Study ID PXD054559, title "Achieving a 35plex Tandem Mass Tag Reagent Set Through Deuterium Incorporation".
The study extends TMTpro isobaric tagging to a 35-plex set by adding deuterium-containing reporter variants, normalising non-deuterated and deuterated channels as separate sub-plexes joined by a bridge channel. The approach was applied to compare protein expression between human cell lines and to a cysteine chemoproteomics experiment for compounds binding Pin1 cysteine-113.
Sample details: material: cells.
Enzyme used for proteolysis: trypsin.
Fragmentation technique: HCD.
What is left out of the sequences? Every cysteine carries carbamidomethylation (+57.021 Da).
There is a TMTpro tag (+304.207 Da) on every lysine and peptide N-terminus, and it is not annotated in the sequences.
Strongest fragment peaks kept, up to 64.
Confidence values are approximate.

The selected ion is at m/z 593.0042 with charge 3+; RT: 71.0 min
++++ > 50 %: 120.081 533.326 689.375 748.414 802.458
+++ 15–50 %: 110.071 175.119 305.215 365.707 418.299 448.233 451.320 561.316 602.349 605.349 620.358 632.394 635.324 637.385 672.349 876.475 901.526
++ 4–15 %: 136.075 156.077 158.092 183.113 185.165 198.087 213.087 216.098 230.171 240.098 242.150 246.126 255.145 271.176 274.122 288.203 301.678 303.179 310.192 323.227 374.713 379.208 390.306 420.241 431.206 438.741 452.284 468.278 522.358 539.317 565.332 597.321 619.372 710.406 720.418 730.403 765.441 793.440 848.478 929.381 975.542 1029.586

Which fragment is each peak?
- 158.09: y1-NH3
- 175.12: y1
- 198.09: int SQ-H2O
- 216.10: int SQ
- 242.15: int LQ
- 246.13: int LC-CO
- 271.18: y2-NH3
- 274.12: int LC
- 288.20: y2
- 305.22: whole tag
- 390.31: a1
- 418.30: b1
- 431.21: y3-NH3
- 448.23: y3
- 533.33: b2
- 561.32: y4
- 602.35: b3-H2O
- 620.36: b3
- 672.35: y5-NH3
- 689.38: y5
- 720.42: a4
- 730.40: b4-H2O
- 748.41: b4
- 802.46: y6
- 848.48: a5
- 876.48: b5
- 901.53: y7
- 975.54: b6
- 1029.59: y8

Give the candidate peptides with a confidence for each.
LDSQQVLQLCLR (confident)

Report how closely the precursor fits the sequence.
With a calculated m/z of 593.0036, the error comes to +1.1 ppm.

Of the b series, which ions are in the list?
b1, b2, b3, b4, b5 and b6.